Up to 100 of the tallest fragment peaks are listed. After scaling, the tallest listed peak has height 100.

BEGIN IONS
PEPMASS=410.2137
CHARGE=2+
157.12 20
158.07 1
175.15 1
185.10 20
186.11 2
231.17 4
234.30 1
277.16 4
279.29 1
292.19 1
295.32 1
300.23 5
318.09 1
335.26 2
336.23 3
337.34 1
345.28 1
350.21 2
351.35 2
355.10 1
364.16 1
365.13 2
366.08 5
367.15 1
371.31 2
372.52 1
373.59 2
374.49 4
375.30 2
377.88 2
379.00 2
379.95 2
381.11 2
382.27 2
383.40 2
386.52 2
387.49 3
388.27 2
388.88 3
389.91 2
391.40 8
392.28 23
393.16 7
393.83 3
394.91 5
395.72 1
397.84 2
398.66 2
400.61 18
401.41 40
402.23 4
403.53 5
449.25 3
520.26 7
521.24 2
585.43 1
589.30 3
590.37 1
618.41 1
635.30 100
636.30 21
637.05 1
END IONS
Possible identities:
1. ALDANTSK [very high, 99%]
Mods: none
Precursor mass error: -0.7 ppm
Bonds covered: 3 of 7
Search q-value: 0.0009
Order taken from the database: A1-L2, N5-K8
Peak assignments: [(635.30, "y6"), (401.41, "prec-H2O^2"), (636.30, "y6 M+1"), (185.10, "b2"), (157.12, "a2"), (520.26, "y5"), (300.23, "b3"), (449.25, "y4"), (521.24, "y5 M+1"), (371.31, "b4")]

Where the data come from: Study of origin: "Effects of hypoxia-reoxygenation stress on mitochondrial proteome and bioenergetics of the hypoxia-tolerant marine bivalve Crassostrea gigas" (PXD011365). The sample was prepared from Magallana gigas. Sample conditions: material: gill mitochondria; extract: phosphoprotein-enriched mitochondrial proteins. Peptides were produced with trypsin as the protease. Expect fragment mass errors of up to 0.5 m/z.